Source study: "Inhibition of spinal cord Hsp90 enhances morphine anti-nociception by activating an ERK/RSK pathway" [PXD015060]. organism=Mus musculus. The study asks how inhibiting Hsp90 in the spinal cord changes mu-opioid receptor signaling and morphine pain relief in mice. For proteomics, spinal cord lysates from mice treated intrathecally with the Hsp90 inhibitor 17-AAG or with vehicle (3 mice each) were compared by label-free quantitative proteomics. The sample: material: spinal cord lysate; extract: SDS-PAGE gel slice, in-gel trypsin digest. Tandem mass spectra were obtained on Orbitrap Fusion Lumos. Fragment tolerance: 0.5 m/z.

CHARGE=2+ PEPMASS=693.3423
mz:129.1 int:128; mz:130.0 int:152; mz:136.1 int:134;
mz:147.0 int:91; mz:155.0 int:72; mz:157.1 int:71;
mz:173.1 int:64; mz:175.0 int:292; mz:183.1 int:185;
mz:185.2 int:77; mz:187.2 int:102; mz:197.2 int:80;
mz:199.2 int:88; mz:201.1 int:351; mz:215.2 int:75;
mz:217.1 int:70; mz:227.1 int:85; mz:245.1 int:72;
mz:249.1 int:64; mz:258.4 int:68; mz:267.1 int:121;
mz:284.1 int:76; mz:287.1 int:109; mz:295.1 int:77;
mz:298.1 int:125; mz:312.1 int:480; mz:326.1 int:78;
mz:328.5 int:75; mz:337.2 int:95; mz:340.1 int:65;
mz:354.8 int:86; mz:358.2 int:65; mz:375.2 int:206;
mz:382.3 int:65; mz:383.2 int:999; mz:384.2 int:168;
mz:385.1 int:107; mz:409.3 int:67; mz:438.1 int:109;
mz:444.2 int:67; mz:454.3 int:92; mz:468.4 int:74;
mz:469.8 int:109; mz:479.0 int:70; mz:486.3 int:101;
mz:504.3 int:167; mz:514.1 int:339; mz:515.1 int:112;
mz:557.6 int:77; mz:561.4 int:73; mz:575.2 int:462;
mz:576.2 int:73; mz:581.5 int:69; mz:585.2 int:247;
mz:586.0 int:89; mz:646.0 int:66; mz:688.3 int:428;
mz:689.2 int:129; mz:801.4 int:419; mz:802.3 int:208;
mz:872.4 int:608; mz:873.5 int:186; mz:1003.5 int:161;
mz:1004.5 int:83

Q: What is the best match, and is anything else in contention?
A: (-nh3)-QAEAMALLAEAER
Estimated confidence: 99%
Also possible: none close

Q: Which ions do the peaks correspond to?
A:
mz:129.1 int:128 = none; mz:130.0 int:152 = none; mz:136.1 int:134 = none;
mz:147.0 int:91 = none; mz:155.0 int:72 = a2; mz:157.1 int:71 = y1-H2O;
mz:173.1 int:64 = none; mz:175.0 int:292 = y1; mz:183.1 int:185 = b2;
mz:185.2 int:77 = none; mz:187.2 int:102 = none; mz:197.2 int:80 = none;
mz:199.2 int:88 = none; mz:201.1 int:351 = none; mz:215.2 int:75 = none;
mz:217.1 int:70 = none; mz:227.1 int:85 = none; mz:245.1 int:72 = none;
mz:249.1 int:64 = none; mz:258.4 int:68 = none; mz:267.1 int:121 = none;
mz:284.1 int:76 = a3; mz:287.1 int:109 = y2-NH3; mz:295.1 int:77 = b3-NH3;
mz:298.1 int:125 = none; mz:312.1 int:480 = b3; mz:326.1 int:78 = none;
mz:328.5 int:75 = none; mz:337.2 int:95 = none; mz:340.1 int:65 = none;
mz:354.8 int:86 = none; mz:358.2 int:65 = y3-NH3; mz:375.2 int:206 = y3;
mz:382.3 int:65 = none; mz:383.2 int:999 = b4; mz:384.2 int:168 = b4 isotope;
mz:385.1 int:107 = none; mz:409.3 int:67 = none; mz:438.1 int:109 = none;
mz:444.2 int:67 = none; mz:454.3 int:92 = none; mz:468.4 int:74 = none;
mz:469.8 int:109 = none; mz:479.0 int:70 = none; mz:486.3 int:101 = none;
mz:504.3 int:167 = y4; mz:514.1 int:339 = b5; mz:515.1 int:112 = b5 isotope;
mz:557.6 int:77 = none; mz:561.4 int:73 = none; mz:575.2 int:462 = y5;
mz:576.2 int:73 = y5 isotope; mz:581.5 int:69 = none; mz:585.2 int:247 = b6;
mz:586.0 int:89 = b6 isotope; mz:646.0 int:66 = none; mz:688.3 int:428 = y6;
mz:689.2 int:129 = y6 isotope; mz:801.4 int:419 = y7; mz:802.3 int:208 = y7 isotope;
mz:872.4 int:608 = y8; mz:873.5 int:186 = y8 isotope; mz:1003.5 int:161 = y9;
mz:1004.5 int:83 = y9 isotope

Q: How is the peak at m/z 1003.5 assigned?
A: The peak at m/z 1003.5 is the ion y9, which here means the last 9 residues (MALLAEAER), charge 1+.

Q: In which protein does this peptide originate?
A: Alpha-soluble NSF attachment protein (Napa, Q9DB05), residues 7 to 19.